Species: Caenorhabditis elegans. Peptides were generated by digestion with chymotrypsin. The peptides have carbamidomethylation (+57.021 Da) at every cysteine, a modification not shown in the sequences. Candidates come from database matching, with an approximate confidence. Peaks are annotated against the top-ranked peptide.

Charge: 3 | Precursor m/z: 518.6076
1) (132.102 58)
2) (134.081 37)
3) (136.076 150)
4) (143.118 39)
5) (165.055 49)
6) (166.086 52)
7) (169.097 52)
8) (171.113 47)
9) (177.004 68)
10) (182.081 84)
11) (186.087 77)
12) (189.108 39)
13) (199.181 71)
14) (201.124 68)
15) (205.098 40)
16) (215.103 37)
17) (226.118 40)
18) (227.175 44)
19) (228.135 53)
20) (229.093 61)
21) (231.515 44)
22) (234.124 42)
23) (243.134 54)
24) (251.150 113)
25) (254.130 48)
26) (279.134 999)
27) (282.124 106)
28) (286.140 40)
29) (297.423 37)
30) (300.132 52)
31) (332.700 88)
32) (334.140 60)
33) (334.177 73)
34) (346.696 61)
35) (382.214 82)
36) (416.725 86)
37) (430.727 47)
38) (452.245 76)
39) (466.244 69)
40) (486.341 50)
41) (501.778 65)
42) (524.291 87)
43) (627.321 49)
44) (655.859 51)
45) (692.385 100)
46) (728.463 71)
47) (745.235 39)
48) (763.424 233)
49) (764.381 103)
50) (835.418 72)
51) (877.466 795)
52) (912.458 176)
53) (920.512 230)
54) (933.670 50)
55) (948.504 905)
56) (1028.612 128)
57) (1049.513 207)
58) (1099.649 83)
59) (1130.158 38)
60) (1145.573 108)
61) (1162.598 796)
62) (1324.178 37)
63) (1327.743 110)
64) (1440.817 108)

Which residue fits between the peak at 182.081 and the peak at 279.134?
A gap of 97.053 fits proline (P), residue mass 97.053.

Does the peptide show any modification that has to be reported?
Yes, it is modified: deamidation on N4.

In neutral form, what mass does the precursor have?
1552.801 Da; that is (m/z − 1.00728) times 3.

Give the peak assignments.
182.081 = y1 +Y; 279.134 = y2 +P; 251.150 = b2 +IH; 692.385 = b6; 346.696 = b6++; 763.424 = b7 +A; 382.214 = b7++; 877.466 = b8 +N; 948.504 = b9 +A; 524.291 = b10++ +V; 1162.598 = b11 +D; 430.727 = b8-NH3++; 466.244 = b9-NH3++; 1145.573 = b11-NH3; 920.512 = a9; 143.118 = int. GL-CO; 171.113 = int. GL; 186.087 = int. AN; 215.103 = int. VD; 286.140 = int. N(deam)GL; 136.076 = Y immonium

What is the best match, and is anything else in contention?
1. IHRN(deam)GLANAVDLPY: 95%

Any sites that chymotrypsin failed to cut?
1 in total, after L6.